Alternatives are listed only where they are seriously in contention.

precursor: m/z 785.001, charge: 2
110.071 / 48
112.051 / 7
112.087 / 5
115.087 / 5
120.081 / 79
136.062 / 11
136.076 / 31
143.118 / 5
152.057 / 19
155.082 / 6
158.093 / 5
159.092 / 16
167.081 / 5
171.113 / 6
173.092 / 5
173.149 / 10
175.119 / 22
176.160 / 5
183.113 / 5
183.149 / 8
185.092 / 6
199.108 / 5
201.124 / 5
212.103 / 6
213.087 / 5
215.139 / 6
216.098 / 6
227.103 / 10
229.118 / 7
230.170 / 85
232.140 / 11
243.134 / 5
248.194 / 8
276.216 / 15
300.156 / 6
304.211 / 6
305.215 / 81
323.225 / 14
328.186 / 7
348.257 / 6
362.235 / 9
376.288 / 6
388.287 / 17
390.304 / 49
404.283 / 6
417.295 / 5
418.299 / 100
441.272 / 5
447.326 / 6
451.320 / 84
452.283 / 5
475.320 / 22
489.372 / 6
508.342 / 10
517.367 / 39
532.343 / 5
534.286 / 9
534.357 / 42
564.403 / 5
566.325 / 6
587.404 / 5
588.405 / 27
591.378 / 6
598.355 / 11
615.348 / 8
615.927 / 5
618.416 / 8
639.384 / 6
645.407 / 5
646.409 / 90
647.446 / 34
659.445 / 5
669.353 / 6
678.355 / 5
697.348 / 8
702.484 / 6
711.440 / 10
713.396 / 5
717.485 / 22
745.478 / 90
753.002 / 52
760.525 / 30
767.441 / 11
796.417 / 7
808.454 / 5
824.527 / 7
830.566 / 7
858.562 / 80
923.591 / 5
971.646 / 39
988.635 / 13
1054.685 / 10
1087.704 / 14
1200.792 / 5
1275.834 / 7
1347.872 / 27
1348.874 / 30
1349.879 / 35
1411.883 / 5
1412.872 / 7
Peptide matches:
* [+304.2071]-IVEVLLM[+15.9949]K[+304.2071] 99%
Monoisotopic mass: 1567.9868 Da
Cleavages seen: 7 of 7
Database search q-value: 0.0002
Measured neutral mass: 1567.987 Da
Order not shown by the fragments: none
Peak assignments: y1 451.320, y2 598.355, y3 711.440, y4 824.527, y5 923.591, b1 418.299, b2 517.367, b3 646.409, b4 745.478, b5 858.562, b6 971.646, y2-CH4SO 534.357, y3-CH4SO 647.446, y4-CH4SO 760.525, y6-CH4SO 988.635, y7-CH4SO 1087.704, b7-CH4SO 1054.685, a1 390.304, a2 489.372, a3 618.416, a4 717.485, a5 830.566, prec-CH4SO²⁺ 753.002, internal VEV 328.186, internal VEVL 441.272, intact tag 305.215

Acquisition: Derived from Homo sapiens. Digested with trypsin. Precursors were fragmented using HCD; instrument: Orbitrap Exploris 480.